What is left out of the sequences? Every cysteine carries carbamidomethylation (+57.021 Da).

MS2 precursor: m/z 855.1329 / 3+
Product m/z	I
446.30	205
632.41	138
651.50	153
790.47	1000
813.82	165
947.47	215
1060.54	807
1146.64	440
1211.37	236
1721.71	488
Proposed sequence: ALLGSM[Oxidation]TEQIMLLENIGTSVLVSK, 55%
Observed mass: 2562.377 Da
Peak annotations: 446.30 = y4, 790.47 = y8, 1060.54 = b10, 1146.64 = y11

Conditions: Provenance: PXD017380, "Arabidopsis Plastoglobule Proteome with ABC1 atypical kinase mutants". Material from Arabidopsis thaliana was analysed. Recorded for this sample: strain: Col-0; time: 2.5 weeks growth; medium: soil, 16 hour photoperiod. The proteins underwent trypsin digestion. Data acquired on Q Exactive.